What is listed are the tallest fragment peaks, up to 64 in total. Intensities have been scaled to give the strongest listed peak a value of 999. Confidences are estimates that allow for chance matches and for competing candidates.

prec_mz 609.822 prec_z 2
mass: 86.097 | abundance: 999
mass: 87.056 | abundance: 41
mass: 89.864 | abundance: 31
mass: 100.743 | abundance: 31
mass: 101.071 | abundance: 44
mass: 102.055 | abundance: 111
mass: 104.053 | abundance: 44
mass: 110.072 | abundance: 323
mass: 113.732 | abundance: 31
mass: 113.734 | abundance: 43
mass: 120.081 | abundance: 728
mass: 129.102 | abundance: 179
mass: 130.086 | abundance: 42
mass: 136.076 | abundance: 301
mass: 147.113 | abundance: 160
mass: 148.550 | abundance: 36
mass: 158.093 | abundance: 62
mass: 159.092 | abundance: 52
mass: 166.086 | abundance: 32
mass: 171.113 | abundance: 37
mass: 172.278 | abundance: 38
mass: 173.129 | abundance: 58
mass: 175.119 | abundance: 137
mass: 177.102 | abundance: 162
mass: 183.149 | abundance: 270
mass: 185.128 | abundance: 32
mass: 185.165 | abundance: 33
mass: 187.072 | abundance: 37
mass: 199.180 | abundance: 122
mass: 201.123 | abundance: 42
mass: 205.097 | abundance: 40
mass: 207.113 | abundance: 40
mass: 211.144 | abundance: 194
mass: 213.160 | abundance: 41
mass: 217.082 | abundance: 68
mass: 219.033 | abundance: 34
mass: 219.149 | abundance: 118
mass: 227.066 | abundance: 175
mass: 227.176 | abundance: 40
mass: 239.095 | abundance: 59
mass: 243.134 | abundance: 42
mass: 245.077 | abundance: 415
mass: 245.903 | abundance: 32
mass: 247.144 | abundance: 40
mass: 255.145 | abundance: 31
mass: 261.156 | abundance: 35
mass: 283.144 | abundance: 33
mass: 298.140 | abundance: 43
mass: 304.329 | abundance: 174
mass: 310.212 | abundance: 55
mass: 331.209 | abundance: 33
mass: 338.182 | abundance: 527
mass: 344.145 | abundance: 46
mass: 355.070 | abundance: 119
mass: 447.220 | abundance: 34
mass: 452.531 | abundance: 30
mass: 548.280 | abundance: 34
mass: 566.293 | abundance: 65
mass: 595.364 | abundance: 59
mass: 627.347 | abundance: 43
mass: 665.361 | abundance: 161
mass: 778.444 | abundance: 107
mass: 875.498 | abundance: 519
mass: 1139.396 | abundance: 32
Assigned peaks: y(1) +R 175.119 | y(2) +Y 338.182 | y(4) +LD 566.293 | y(5) +V 665.361 | y(6) +L 778.444 | y(7) +P 875.498 | b(2) +ED 245.077 | b(3) +V 344.145 | y(1)-17 158.093 | y(4)-18 548.280 | b(2)-18 227.066 | a(1) 102.055 | a(2) 217.082 | internal PL-28 183.149 | internal LV-28 185.165 | internal PL 211.144 | internal LV 213.160 | internal VPL 310.212 | L/I immonium 86.097 | Y immonium 136.076
Shortlist: {"EDVPLVLDYR": 0.99}
Modifications: none
Formula: C55H87N13O18
Calculated mass: 1217.6292 Da
Cleavages seen: 7 of 9
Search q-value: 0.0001
Order not fixed by the main ion series: E1-D2, L7-D8

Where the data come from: The proteins underwent trypsin digestion. Data acquired on Q Exactive.